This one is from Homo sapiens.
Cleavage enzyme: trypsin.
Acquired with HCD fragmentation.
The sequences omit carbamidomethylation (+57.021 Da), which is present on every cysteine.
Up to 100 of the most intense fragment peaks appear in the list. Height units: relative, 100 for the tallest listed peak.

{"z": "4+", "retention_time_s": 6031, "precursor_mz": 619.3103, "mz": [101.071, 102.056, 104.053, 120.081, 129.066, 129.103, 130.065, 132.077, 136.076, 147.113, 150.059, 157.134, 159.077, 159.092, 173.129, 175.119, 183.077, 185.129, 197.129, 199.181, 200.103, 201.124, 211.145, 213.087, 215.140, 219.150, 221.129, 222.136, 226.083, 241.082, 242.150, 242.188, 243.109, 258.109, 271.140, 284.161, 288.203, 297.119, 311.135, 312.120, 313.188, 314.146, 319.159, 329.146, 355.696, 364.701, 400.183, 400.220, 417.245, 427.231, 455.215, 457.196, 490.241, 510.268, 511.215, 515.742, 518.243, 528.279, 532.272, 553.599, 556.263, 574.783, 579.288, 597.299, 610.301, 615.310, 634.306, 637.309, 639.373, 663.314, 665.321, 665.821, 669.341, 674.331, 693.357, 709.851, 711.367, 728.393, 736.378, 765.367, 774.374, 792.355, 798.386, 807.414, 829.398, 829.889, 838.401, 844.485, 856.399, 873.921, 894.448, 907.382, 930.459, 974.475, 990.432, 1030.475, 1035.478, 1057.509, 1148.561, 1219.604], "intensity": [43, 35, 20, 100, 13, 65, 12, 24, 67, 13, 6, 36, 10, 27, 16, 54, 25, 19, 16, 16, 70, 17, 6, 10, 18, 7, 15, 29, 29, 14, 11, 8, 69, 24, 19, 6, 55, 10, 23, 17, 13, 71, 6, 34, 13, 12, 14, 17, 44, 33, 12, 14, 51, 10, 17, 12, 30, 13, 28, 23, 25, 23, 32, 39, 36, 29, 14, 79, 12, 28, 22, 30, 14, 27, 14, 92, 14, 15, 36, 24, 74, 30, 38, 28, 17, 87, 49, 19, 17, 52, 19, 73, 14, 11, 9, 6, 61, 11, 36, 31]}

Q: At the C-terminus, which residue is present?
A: Arginine, written R.

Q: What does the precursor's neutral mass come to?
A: The expression (m/z − 1.00728) × 4 evaluates to 2473.212 Da.

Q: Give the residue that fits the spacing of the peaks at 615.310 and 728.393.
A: The difference is 113.083, which corresponds to leucine or isoleucine (L/I), residue mass 113.084.

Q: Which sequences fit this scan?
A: NQALTSLAQEAQALKDEMDELR (high, 99%)

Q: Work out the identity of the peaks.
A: y(1) at 175.12, y(2) at 288.20, y(3) at 417.25, y(4) at 532.27, y(5) at 663.31, y(6) at 792.36, y(7) at 907.38, y(8) at 1035.48, y(8)++ at 518.24, y(9) at 1148.56, y(9)++ at 574.78, y(10) at 1219.60, y(10)++ at 610.30, y(11)++ at 674.33, y(12)++ at 709.85, y(13)++ at 774.37, y(14)++ at 838.40, y(15)++ at 873.92, y(16)++ at 930.46, b(2) at 243.11, b(3) at 314.15, b(4) at 427.23, b(5) at 528.28, b(6) at 615.31, b(7) at 728.39, y(3)-NH3 at 400.22, y(11)-H2O++ at 665.32, y(11)-NH3++ at 665.82, y(13)-H2O++ at 765.37, y(14)-H2O++ at 829.40, y(14)-NH3++ at 829.89, b(2)-NH3 at 226.08, b(3)-NH3 at 297.12, b(5)-H2O at 510.27, b(6)-H2O at 597.30, b(7)-NH3 at 711.37, internal-AL-CO at 157.13, internal-SL-CO at 173.13, internal-AL at 185.13, internal-LT-H2O at 197.13, internal-QA at 200.10, internal-SL at 201.12, internal-LT at 215.14, internal-LK at 242.19, internal-QE at 258.11, internal-AQA at 271.14, internal-AQE-H2O at 311.14, internal-QAL at 313.19, internal-AQE at 329.15, internal-AQEA at 400.18, immonium Q at 101.07, immonium E at 102.06, immonium M at 104.05

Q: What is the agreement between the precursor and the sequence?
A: A theoretical m/z of 619.3102 puts the error at +0.1 ppm.

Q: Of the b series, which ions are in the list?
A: b2, b3, b4, b5, b6 and b7.

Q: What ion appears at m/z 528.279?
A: m/z 528.279: b(5), the first 5 residues (NQALT), charge 1+.

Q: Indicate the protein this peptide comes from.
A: Protein Hook homolog 2 (HOOK2, Q96ED9), residues 280 to 301.